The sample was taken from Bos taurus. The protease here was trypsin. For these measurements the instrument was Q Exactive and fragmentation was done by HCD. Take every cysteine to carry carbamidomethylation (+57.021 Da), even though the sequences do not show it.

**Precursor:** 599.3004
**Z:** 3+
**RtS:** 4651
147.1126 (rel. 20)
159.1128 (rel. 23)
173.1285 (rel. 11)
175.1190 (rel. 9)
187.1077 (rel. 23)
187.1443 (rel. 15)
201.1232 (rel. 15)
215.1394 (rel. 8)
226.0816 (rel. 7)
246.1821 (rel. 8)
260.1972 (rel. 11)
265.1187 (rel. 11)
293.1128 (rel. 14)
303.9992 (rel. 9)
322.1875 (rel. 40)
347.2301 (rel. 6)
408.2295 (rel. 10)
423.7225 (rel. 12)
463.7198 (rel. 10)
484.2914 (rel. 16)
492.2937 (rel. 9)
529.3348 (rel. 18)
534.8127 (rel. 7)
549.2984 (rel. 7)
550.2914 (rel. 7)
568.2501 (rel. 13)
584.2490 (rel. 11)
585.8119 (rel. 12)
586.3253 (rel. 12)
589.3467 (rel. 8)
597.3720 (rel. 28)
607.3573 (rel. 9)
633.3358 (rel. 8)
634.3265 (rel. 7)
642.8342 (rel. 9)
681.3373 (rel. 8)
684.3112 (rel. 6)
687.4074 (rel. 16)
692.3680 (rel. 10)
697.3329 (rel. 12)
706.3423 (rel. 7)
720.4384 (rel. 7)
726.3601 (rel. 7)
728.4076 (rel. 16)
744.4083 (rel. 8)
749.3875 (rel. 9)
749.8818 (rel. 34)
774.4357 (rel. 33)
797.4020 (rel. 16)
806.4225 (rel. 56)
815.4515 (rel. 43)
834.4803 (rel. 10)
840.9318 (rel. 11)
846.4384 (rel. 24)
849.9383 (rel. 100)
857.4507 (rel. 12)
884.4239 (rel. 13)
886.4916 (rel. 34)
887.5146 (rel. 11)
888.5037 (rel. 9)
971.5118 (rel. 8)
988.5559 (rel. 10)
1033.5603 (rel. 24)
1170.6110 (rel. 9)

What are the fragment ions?
y1 +R (175.1190), y2 +F (322.1875), y4 +M[+15.9949]D (584.2490), y5 +I (697.3329), b4 (484.2914), b5 +I (597.3720), b6 +M (728.4076), b7 +E (857.4507), b8 +N (971.5118), b9²⁺ +Q (550.2914), y5-CH4SO (633.3358)

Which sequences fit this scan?
* IRVDIMENQIM[+15.9949]DFR, probability 99%
Likely also present: VSLDVNHFAPEELTVK/3 at m/z 599.98, with y1 (147.1126), b2 (187.1077), y2 (246.1821), y3 (347.2301), y7 (815.4515), y8 (886.4916), y9 (1033.5603), y10 (1170.6110)